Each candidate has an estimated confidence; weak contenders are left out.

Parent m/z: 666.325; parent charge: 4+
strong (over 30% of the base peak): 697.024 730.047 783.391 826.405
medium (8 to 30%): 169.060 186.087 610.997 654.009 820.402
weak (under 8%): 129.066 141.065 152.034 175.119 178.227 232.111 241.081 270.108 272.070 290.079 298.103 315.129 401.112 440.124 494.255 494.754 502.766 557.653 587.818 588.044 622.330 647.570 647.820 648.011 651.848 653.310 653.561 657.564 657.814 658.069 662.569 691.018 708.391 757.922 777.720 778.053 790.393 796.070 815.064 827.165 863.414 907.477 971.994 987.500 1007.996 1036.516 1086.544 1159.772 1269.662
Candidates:
1. GQEC[+57.0215]VEEC[+57.0215]RVLQGLPREYVNAR	99%
Modified residues: carbamidomethylation on C4 and carbamidomethylation on C8
Formula: C110H180N36O37S2
Monoisotopic mass: 2661.2752 Da
Intensity explained: 76%
From protein: Receptor tyrosine-protein kinase erbB-2 (ERBB2, P04626)
Location: 537-558
Neutral mass: 2661.271 Da
Marked peaks: {"175.119": "y1", "622.330": "y5", "907.477": "y7", "502.766": "y8 2+", "587.818": "y10 2+", "651.848": "y11 2+", "708.391": "y12 2+", "757.922": "y13 2+", "557.653": "y14 3+", "610.997": "y15 3+", "654.009": "y16 3+", "697.024": "y17 3+", "730.047": "y18 3+", "783.391": "y19 3+", "826.405": "y20 3+", "186.087": "b2", "315.129": "b3", "987.500": "y8-NH3", "494.255": "y8-NH3 2+", "971.994": "y16-NH3 2+", "1036.516": "y17-NH3 2+", "169.060": "b2-NH3", "298.103": "b3-NH3", "272.070": "int EC[+57.0215]-H2O", "290.079": "int EC[+57.0215]", "494.754": "y8-NH3 2+ M+1"}

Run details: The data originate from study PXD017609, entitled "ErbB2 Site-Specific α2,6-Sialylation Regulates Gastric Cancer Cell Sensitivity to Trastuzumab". Species sampled: Homo sapiens. The enzyme used for digestion was trypsin. Tandem mass spectra were obtained on Orbitrap Fusion by means of HCD fragmentation.